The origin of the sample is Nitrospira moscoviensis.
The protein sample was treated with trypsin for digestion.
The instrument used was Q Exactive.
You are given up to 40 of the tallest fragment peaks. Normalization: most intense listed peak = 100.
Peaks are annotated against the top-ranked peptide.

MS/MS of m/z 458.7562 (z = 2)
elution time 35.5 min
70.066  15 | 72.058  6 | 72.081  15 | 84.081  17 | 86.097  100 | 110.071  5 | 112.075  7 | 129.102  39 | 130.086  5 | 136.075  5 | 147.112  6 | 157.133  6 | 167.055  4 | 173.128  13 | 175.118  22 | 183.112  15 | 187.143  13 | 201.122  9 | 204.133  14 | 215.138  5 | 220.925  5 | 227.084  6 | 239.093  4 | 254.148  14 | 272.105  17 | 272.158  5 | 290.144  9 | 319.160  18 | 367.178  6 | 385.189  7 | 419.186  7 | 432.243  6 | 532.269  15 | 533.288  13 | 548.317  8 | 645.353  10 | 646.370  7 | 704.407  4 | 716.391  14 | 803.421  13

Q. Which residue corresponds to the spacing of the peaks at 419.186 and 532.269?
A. Gap: 113.083 | Match: leucine or isoleucine (L/I) | Residue mass: 113.084

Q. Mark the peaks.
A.
y(1) +R: 175.118
y(2) +D: 290.144
y(3) +E: 419.186
y(4) +L: 532.269
y(5) +L: 645.353
y(6) +A: 716.391
y(7) +S: 803.421
b(2) +LS: 201.122
b(3) +A: 272.158
b(2)-H2O: 183.112
b(3)-H2O: 254.148
a(2): 173.128
imm L/I: 86.097

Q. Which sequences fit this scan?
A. LSALLEDR, confident, 99%

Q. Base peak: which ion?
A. The ion at m/z 86.097 is imm L/I, corresponding to the immonium ion of leucine or isoleucine.